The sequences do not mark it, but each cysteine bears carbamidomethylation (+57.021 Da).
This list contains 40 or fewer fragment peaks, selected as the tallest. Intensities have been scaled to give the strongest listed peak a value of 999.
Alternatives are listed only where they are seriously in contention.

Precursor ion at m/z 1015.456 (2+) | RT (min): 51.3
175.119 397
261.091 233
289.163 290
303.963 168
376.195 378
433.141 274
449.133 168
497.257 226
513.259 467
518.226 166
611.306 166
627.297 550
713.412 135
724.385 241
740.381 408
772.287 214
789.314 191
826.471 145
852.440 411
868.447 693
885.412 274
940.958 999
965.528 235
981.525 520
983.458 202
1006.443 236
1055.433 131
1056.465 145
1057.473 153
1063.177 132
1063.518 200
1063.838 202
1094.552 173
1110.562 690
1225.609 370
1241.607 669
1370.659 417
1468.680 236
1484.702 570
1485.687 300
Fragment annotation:
y1 +R	175.119
y2 +N	289.163
y3 +S	376.195
y4 +H	513.259
y5 +N	627.297
y6 +L	740.381
y7 +Q	868.447
y8 +I	981.525
y9 +E	1110.562
y10 +M	1241.607
y11 +E	1370.659
y12 +N	1484.702
y15++ +GDL	885.412
b2 +ME	261.091
b4 +GD	433.141
b7 +LNE	789.314
b7-NH3	772.287
parent-H2O++	1006.443
ID: MEGDLNEMEIQLNHSNR
P(correct): 90%
Modifications: none; Elemental formula: C81H132N26O31S2; Theoretical neutral mass: 2028.8993 Da; Precursor neutral mass: 2028.897 Da; Stretches of unproven order: M1-E2, G3-D4

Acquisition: The analysed material came from Mus musculus. Tissue proteins run briefly into an SDS-PAGE gel, single band excised, trypsin digested; label-free shotgun LC-MS/MS on a Q Exactive HF; Mascot search against mouse SwissProt. Enzymatic digestion was performed using trypsin. Mass spectrometer: Q Exactive HF. Fragmentation method: HCD.